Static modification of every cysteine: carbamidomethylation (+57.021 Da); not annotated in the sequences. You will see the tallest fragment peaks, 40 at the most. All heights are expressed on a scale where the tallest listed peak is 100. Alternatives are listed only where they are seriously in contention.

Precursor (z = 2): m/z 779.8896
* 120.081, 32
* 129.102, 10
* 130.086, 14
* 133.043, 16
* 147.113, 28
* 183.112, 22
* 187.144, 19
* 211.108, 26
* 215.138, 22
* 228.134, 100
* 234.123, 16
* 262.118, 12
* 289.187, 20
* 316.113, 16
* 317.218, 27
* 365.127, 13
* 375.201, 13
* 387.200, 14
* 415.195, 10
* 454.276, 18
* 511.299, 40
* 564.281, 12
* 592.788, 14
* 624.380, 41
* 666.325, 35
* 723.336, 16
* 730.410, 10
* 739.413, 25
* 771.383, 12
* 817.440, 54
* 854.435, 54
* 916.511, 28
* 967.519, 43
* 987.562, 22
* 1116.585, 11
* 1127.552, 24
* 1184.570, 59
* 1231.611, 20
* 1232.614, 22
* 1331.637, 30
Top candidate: LNFGCLDDIGHGIK [0.99]
Mods: only the fixed ones
Bond coverage: 11 of 13
Protein: ABI gene family member 3 (ABI3, Q9P2A4)
Location: 141-154
Species: Homo sapiens
Order not shown by the fragments: L1-N2, G12-I13
Marked peaks: immonium F at 120.081, y(1)-H2O at 129.102, y(1)-NH3 at 130.086, immonium C(cam) at 133.043, y(1) at 147.113, b(2)-NH3 at 211.108, b(2) at 228.134, int(NF-CO) at 234.123, int(NF) at 262.118, y(3) at 317.218, int(FGC) at 365.127, b(3) at 375.201, b(4)-NH3 at 415.195, y(4) at 454.276, y(5) at 511.299, y(10)^2+ at 564.281, y(11)^2+ at 592.788, y(6) at 624.380, y(12)^2+ at 666.325, y(7) at 739.413, y(8) at 854.435, y(9) at 967.519, y(10) at 1127.552, y(11) at 1184.570, y(12) at 1331.637
Probably co-isolated: LTIDEAVSNDLVAAK, charge 2, m/z 779.92; its peaks: b(2) at 215.138, y(3) at 289.187, y(7) at 730.410, y(8) at 817.440, y(9) at 916.511, y(11) at 1116.585, y(12) at 1231.611

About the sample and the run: The biological material was derived from Homo sapiens. Conditions of this sample: material: peripheral blood mononuclear cell nuclear extract; treatment: none (nuclear proteome); extract: nuclear extract, FASP digest; method: label-free, SAX fractionation; fraction: SAX pH 6. The experiment used HCD for fragmentation.